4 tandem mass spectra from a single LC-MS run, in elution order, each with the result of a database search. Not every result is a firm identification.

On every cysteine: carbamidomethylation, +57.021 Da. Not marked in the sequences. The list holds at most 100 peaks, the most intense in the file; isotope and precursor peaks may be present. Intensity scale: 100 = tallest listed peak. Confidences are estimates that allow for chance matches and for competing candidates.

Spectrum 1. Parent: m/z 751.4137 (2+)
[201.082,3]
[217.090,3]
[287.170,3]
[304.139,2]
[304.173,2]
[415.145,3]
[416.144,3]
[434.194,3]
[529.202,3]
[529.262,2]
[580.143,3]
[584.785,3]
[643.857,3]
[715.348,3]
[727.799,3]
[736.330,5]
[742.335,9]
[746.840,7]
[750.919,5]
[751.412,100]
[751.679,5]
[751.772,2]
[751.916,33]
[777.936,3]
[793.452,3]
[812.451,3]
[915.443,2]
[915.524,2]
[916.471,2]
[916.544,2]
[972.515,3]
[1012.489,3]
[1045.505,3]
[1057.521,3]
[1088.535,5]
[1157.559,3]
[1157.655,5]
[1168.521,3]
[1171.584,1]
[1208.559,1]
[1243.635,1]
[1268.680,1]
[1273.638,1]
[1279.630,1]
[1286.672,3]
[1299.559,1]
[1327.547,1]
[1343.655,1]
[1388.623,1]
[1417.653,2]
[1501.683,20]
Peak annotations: 643.857 y10++, 715.348 b6, 751.412 prec++, 751.916 prec++ isotope, 915.524 y7, 972.515 b8, 1157.655 y9, 1268.680 y10-H2O, 1286.672 y10
Potential peptides:
- SKEEIQKELLER (confidence 0.90)
Mass error: -1.3 ppm; Explained intensity: 52%; Precursor neutral mass: 1500.813 Da; Residues the ladder does not order: S1-K2, E4-I5, K7-E8, L9-R12

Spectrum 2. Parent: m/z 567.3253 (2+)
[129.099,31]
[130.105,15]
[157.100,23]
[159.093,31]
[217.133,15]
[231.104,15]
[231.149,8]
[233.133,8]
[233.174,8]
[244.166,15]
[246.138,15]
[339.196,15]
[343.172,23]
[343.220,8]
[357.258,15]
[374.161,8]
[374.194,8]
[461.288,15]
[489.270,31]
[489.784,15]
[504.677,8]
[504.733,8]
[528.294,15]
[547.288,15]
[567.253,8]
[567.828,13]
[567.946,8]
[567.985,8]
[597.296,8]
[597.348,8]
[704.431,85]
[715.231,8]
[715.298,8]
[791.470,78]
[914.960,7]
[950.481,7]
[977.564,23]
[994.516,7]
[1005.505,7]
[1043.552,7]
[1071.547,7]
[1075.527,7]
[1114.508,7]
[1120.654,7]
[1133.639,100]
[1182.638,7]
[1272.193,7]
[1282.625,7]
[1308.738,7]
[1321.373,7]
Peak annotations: 157.100 b2, 159.093 immonium W, 244.166 y2, 343.172 b3, 461.288 internal-PLHL, 704.431 y6, 791.470 y7, 977.564 y8, 1133.639 prec
Potential peptides:
- GVWSPLHLPK (confidence 0.90)
Mass error: -2.9 ppm; Explained intensity: 48%; Precursor neutral mass: 1132.636 Da; Residues the ladder does not order: G1-V2, P5-L8, P9-K10

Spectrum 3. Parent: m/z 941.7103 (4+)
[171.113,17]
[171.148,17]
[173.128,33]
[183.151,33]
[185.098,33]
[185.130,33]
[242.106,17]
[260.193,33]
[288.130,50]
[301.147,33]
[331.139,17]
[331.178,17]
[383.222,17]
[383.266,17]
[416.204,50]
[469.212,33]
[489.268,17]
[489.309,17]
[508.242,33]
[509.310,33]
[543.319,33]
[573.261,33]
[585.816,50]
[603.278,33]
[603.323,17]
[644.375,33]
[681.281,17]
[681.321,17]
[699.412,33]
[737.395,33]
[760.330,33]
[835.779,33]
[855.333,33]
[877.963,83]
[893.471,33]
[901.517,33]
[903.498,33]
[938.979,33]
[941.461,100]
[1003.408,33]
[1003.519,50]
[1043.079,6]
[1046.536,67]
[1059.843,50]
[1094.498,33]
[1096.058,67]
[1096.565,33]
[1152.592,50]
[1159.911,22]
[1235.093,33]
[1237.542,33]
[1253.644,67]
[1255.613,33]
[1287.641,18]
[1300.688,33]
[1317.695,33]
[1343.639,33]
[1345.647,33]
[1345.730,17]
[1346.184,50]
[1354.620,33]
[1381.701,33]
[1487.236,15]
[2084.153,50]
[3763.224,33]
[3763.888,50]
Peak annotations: 288.130 b2, 469.212 b5-H2O, 489.268 y4, 760.330 b8, 893.471 y8, 1003.408 b10, 1046.536 y19++, 1096.058 y20++, 1096.565 y20++ isotope, 1152.592 y21++
Potential peptides:
- WTGAATGDENAGETVLVSEQVSHHPPVTAYAVLNDK (confidence 0.60)
Precursor neutral mass: 3762.812 Da

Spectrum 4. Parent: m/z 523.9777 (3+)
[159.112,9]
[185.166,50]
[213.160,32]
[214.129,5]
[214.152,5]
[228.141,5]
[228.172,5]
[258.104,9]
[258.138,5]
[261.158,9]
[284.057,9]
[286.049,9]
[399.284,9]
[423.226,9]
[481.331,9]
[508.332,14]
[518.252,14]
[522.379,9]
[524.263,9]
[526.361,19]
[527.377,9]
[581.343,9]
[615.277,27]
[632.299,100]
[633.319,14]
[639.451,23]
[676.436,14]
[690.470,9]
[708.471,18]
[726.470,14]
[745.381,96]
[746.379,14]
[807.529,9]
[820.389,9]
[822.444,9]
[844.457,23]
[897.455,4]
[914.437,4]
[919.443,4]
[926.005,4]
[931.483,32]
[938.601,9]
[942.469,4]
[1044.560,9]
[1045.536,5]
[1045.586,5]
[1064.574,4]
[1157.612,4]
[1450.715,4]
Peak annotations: 185.166 a2, 213.160 b2, 261.158 y3, 518.252 y5, 526.361 b5, 615.277 y6-NH3, 632.299 y6, 639.451 b6, 708.471 b7-H2O, 726.470 b7, 745.381 y7, 746.379 y7 isotope, 807.529 b8-H2O, 844.457 y8, 931.483 y9, 1044.560 y10
Potential peptides:
- IVVTLLSVLNQEGGK (confidence 0.99)
Mass error: -1.6 ppm; Explained intensity: 67%; Precursor neutral mass: 1568.911 Da; Residues the ladder does not order: I1-V2, V3-L5, Q11-E12, G13-K15

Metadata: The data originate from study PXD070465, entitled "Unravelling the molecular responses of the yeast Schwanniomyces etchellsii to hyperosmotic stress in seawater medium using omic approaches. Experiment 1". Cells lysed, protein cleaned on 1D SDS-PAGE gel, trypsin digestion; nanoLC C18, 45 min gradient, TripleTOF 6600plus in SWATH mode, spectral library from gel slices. The sample: organism: Schwanniomyces etchellsii; strain: CECT 11406; material: yeast cells. Proteolytic enzyme: trypsin. The instrument was TripleTOF 6600+.